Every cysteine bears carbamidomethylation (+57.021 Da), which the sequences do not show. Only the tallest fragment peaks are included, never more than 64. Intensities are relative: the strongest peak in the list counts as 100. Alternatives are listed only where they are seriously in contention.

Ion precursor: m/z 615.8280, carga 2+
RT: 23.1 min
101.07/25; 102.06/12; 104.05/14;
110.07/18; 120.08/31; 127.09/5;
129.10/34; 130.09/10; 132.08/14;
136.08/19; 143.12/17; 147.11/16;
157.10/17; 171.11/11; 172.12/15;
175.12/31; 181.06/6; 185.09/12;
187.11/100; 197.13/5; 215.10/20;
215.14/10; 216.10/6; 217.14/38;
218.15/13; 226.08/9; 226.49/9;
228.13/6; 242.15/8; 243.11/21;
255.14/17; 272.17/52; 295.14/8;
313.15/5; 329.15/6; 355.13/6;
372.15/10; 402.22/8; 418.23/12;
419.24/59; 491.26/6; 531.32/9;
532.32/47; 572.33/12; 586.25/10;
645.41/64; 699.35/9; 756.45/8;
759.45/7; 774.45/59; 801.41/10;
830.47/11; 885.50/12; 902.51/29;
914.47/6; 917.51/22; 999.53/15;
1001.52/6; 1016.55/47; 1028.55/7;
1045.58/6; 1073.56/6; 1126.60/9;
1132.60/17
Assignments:
| m/z | ion |
|---|---|
| 175.12 | y1+ +R |
| 272.17 | y2+ +P |
| 419.24 | y3+ +F |
| 532.32 | y4+ +L |
| 645.41 | y5+ +L |
| 774.45 | y6+ +E |
| 902.51 | y7+ +Q |
| 1016.55 | y8+ +N |
| 215.10 | b2+ +DV |
| 329.15 | b3+ +N |
| 255.14 | y2-NH3+ |
| 402.22 | y3-NH3+ |
| 999.53 | y8-NH3+ |
| 187.11 | a2+ |
| 243.11 | int. NQ |
| 372.15 | int. NQE |
| 101.07 | immonium Q |
| 102.06 | immonium E |
| 120.08 | immonium F |
Possible peptides:
1. DVNQELLFPR	99%
Modified residues: none
Calculated mass: 1229.6404 Da
Bonds covered: 8 of 9
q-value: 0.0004
Taxon: Saccharomyces cerevisiae
Precursor neutral mass: 1229.641 Da
Order taken from the database: D1-V2

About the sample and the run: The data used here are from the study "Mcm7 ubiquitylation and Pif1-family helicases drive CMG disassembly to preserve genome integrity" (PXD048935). The sample was prepared from Saccharomyces cerevisiae. The study asks which proteins partner with the F-box protein Dia2 of the SCF-Dia2 ubiquitin ligase in budding yeast, and which partners depend on the Dia2 TPR domain. Protein A-tagged Dia2 or Dia2∆TPR was immunoprecipitated from S-phase cell extracts. Controls were TAP tag alone and TAP-tagged Sld5 of the CMG helicase. Sample conditions: strain: W303 background; material: cell extract immunoprecipitate; time: mid S-phase; extract: IgG immunoprecipitation, gel lane cut into 40 slices. enzyme=trypsin. The instrument in this experiment was Orbitrap Exploris 480.